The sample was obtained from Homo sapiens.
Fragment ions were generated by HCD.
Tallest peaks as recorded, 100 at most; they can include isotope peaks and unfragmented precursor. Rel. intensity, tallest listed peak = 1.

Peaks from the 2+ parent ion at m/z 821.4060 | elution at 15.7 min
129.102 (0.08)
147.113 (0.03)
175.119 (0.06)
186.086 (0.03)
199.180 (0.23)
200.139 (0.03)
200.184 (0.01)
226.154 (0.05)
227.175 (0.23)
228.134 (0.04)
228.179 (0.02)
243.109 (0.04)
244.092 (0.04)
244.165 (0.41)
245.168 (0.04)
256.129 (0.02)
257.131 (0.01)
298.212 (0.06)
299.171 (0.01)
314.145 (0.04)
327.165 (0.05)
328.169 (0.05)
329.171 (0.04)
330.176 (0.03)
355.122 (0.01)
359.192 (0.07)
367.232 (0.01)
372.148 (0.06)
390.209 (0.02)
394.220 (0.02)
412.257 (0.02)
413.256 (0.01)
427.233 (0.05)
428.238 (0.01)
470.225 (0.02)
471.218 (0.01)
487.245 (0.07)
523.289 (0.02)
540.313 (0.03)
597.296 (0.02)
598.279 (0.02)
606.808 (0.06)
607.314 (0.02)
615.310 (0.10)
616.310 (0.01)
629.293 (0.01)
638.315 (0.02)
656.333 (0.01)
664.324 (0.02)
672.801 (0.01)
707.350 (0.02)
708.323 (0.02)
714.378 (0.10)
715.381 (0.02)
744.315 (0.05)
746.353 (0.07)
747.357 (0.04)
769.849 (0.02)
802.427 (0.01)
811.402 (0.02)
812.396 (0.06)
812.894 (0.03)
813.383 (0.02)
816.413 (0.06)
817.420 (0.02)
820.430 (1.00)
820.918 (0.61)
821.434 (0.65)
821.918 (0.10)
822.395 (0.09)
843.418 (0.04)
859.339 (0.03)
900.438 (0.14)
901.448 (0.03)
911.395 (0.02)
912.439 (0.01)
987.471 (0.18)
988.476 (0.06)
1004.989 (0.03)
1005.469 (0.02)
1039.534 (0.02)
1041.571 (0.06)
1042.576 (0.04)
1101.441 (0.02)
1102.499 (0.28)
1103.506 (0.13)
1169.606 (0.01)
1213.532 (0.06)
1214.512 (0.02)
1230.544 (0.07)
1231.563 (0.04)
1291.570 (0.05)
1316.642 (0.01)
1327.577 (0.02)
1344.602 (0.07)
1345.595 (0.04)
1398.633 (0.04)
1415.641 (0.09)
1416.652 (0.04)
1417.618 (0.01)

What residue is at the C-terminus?
K (lysine).

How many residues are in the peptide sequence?
Number of residues: 15.

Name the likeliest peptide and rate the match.
LLANQDSGEVQQDPK
Confidence: 0.99

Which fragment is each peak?
244.165: y2, 1102.499: y10, 227.175: b2, 199.180: a2, 987.471: y9, 900.438: y8, 1103.506: y10 M+1, 615.310: y5, 714.378: y6, 1415.641: y13, 129.102: y1-H2O, 359.192: y3, 1344.602: y12, 487.245: y4, 372.148: internal QQD, 298.212: b3, 812.396: p-H2O^2, 1213.532: y11-NH3, 988.476: y9 M+1, 226.154: y2-H2O, 1345.595: y12 M+1, 228.134: internal VQ, 245.168: y2 M+1, 243.109: internal NQ, 244.092: internal QD, 314.145: internal ANQ, 1416.652: y13 M+1, 843.418: y7, 147.113: y1, 540.313: b5, 812.894: p-H2O^2 M+1, 901.448: y8 M+1, 200.139: internal VQ-CO, 186.086: internal AN, 708.323: y13^2, 598.279: y5-NH3, 412.257: b4, 597.296: y5-H2O, 1327.577: y12-NH3, 638.315: b6-NH3, 715.381: y6 M+1, 470.225: y4-NH3, 523.289: b5-NH3, 228.179: b2 M+1, 672.801: y12^2, 471.218: internal VQQD, 299.171: internal LAN, 200.184: a2 M+1, 616.310: y5 M+1

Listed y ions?
y1, y2, y3, y4, y5, y6, y7, y8, y9, y10, y12 and y13.

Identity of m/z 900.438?
At m/z 900.438: y8, corresponding to the last 8 residues (GEVQQDPK), charge 1+.

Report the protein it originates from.
Serine--tRNA ligase, mitochondrial (SARS2, Q9NP81), residues 120 to 134.

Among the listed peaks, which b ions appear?
b2, b3, b4 and b5.